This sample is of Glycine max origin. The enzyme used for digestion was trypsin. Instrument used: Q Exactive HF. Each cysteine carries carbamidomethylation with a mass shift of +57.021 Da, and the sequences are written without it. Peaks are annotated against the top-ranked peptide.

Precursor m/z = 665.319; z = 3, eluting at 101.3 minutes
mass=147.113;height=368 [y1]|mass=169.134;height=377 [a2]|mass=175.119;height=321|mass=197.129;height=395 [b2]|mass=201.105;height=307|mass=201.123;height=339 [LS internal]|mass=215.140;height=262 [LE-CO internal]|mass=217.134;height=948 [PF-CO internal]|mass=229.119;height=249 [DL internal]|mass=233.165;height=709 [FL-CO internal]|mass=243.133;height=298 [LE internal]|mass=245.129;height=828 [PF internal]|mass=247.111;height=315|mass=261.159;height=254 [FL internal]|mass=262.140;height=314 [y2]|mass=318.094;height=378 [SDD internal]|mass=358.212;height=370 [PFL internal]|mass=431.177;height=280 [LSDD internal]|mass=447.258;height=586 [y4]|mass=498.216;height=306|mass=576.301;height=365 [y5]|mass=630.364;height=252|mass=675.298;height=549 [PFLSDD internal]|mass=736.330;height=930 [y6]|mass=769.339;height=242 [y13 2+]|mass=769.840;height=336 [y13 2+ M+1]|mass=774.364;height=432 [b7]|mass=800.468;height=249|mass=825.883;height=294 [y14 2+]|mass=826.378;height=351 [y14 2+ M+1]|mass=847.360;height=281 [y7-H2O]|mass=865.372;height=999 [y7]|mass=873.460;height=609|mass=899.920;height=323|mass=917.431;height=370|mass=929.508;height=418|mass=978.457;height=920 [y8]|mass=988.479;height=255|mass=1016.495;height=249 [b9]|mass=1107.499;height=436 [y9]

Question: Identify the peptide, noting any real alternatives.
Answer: VPFLSDDLELECEGKDK
Confidence in the match: 99%
Lower-ranked matches: none

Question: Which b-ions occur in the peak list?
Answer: b2, b7 and b9.

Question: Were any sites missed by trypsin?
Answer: Missed after K15; count 1.